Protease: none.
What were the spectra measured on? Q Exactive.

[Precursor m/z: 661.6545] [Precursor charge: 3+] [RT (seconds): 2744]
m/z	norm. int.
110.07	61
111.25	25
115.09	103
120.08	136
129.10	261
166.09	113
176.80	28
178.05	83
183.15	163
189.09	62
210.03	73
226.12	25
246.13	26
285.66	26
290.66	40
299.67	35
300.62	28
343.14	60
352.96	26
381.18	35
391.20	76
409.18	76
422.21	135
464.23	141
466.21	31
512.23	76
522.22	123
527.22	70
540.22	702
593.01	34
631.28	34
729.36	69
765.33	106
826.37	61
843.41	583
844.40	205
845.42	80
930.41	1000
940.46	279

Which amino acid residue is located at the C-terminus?
F, that is, phenylalanine.

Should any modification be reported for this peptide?
No, nothing to report.

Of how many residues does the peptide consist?
It has 19 residues.

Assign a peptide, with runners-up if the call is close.
STKPSPMNPLPSSHMPGAF [0.99]

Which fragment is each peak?
110.07 -> immonium H, 120.08 -> immonium F, 166.09 -> y1, 189.09 -> b2, 226.12 -> int PGA, 290.66 -> b6-18(2+), 299.67 -> b6(2+), 343.14 -> int PMN, 391.20 -> y4, 409.18 -> int PSSH, 422.21 -> b8(2+), 540.22 -> int PSSHM, 729.36 -> b7, 826.37 -> b8-17, 843.41 -> b8, 930.41 -> y9, 940.46 -> b9

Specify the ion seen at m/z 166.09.
The ion y1 gives the peak at m/z 166.09; it corresponds to the last residue (F), charge 1+.